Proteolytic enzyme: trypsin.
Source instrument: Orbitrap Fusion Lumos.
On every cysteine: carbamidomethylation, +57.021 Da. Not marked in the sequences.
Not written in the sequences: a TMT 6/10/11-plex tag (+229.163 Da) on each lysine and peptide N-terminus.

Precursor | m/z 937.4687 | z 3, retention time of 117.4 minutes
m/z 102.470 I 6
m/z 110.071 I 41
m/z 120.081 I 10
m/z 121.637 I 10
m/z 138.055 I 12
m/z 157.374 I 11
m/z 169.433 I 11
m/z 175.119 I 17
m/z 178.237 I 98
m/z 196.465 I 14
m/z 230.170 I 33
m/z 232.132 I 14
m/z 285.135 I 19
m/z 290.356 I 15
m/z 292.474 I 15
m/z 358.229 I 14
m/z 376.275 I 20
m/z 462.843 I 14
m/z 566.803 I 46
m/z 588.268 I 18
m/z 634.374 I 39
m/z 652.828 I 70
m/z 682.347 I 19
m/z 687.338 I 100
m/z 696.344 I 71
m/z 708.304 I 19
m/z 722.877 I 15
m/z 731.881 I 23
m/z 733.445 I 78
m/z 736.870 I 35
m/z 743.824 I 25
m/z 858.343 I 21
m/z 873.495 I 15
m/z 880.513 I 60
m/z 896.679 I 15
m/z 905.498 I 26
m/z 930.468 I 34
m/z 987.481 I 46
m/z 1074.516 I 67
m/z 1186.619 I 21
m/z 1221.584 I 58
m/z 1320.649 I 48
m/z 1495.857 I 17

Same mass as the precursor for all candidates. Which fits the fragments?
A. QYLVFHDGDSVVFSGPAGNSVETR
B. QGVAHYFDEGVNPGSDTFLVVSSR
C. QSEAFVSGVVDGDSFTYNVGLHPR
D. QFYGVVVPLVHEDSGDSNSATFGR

Option: A; peptide: QYLVFHDGDSVVFSGPAGNSVETR.

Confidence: 99%
Assignments:
* 110.071 = immonium H
* 120.081 = immonium F
* 175.119 = y1
* 230.170 = whole tag
* 285.135 = int. FH
* 358.229 = b1
* 566.803 = b7²⁺
* 634.374 = b3
* 652.828 = b9²⁺
* 687.338 = y6-H2O
* 696.344 = b10²⁺
* 733.445 = b4
* 736.870 = b11-H2O²⁺
* 880.513 = b5
* 930.468 = y9
* 987.481 = y10
* 1074.516 = y11
* 1221.584 = y12
* 1320.649 = y13